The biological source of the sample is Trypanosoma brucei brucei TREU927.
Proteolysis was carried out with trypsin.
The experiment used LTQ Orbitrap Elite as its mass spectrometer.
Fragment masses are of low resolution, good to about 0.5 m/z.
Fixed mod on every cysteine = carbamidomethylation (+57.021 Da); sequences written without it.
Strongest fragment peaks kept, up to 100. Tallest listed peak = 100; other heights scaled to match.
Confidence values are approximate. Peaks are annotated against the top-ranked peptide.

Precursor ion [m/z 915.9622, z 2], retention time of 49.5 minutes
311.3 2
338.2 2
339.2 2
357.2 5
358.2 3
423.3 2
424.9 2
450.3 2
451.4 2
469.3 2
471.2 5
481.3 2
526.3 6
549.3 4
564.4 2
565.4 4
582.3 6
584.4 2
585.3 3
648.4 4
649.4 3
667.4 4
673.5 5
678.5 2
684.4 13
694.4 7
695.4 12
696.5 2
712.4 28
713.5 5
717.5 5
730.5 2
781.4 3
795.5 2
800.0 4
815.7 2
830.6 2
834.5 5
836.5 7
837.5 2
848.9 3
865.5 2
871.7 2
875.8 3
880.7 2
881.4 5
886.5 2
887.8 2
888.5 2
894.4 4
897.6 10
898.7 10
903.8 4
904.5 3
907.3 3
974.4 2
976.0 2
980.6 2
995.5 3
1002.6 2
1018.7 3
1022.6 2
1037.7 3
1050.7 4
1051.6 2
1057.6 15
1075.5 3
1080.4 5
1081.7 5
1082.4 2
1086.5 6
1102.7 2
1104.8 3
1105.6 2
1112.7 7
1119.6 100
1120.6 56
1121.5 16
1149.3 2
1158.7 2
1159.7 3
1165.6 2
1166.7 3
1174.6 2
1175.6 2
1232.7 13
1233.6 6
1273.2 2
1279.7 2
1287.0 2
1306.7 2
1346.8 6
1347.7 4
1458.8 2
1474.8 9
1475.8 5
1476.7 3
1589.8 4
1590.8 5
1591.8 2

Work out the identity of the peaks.
338.2 is y2; 526.3 is y4; 673.5 is y5; 836.5 is y6; 1022.6 is y7; 1119.6 is y8; 1232.7 is y9; 1346.8 is y10; 1474.8 is y11; 1589.8 is y12; 357.2 is b3; 712.4 is b6; 995.5 is b8; 1158.7 is b9; 339.2 is b3-H2O; 582.3 is b5-NH3; 694.4 is b6-H2O; 695.4 is b6-NH3; 684.4 is a6; 696.5 is b6-NH3+i; 713.5 is b6+i; 837.5 is y6+i; 1120.6 is y8+i; 1233.6 is y9+i; 1347.7 is y10+i; 1590.8 is y12+i

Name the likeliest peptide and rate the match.
KLDQNIPWYFSTYR, 99%

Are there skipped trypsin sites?
Yes; the enzyme missed 1, after K1.